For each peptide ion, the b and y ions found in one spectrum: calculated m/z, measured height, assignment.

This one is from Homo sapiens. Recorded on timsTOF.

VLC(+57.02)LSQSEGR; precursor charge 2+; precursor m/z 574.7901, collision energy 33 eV
productMz:361.183, rel:13, id:y3
productMz:373.190, rel:42, id:b3
productMz:448.215, rel:20, id:y4
productMz:486.274, rel:2, id:b4
productMz:576.274, rel:30, id:y5
productMz:663.306, rel:85, id:y6
productMz:776.390, rel:55, id:y7
productMz:936.420, rel:100, id:y8
productMz:1049.504, rel:13, id:y9

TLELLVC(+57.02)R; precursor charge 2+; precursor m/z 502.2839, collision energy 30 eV
productMz:335.150, rel:28, id:y2
productMz:344.182, rel:34, id:b3
productMz:434.218, rel:100, id:y3
productMz:547.302, rel:45, id:y4
productMz:660.386, rel:6, id:y5
productMz:789.429, rel:76, id:y6
productMz:902.513, rel:34, id:y7

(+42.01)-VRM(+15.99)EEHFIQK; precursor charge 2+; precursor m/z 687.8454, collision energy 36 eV
productMz:275.171, rel:73, id:y2
productMz:388.255, rel:70, id:y3
productMz:574.265, rel:86, id:b4
productMz:703.308, rel:16, id:b5
productMz:840.367, rel:100, id:b6
productMz:930.468, rel:93, id:y7
productMz:1100.519, rel:59, id:b8

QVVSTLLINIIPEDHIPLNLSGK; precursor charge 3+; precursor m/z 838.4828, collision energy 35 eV
productMz:327.203, rel:27, id:b3
productMz:414.235, rel:22, id:b4
productMz:518.293, rel:26, id:y5
productMz:547.304, rel:39, id:y10(2+)
productMz:611.825, rel:36, id:y11(2+)
productMz:660.351, rel:41, id:y12(2+)
productMz:716.893, rel:45, id:y13(2+)
productMz:728.430, rel:53, id:y7
productMz:741.451, rel:52, id:b7
productMz:773.435, rel:26, id:y14(2+)
productMz:830.457, rel:41, id:y15(2+)
productMz:841.514, rel:23, id:y8
productMz:854.535, rel:24, id:b8
productMz:886.999, rel:43, id:y16(2+)
productMz:943.541, rel:100, id:y17(2+)
productMz:1000.083, rel:43, id:y18(2+)
productMz:1050.607, rel:43, id:y19(2+)
productMz:1081.662, rel:5, id:b10
productMz:1094.123, rel:51, id:y20(2+)
productMz:1143.657, rel:55, id:y21(2+)
productMz:1319.695, rel:21, id:y12
productMz:1432.779, rel:36, id:y13

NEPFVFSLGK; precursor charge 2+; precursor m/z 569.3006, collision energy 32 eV
productMz:204.134, rel:37, id:y2
productMz:244.093, rel:24, id:b2
productMz:404.250, rel:31, id:y4
productMz:551.319, rel:58, id:y5
productMz:650.387, rel:100, id:y6
productMz:797.456, rel:30, id:y7
productMz:894.508, rel:24, id:y8

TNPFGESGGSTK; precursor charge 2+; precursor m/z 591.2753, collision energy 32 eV
productMz:216.098, rel:41, id:b2
productMz:313.151, rel:40, id:b3
productMz:335.193, rel:21, id:y3
productMz:392.214, rel:40, id:y4
productMz:449.235, rel:34, id:y5
productMz:460.219, rel:44, id:b4
productMz:536.267, rel:100, id:y6
productMz:646.283, rel:28, id:b6
productMz:665.310, rel:50, id:y7
productMz:722.332, rel:66, id:y8
productMz:733.315, rel:23, id:b7
productMz:869.400, rel:53, id:y9
productMz:966.453, rel:26, id:y10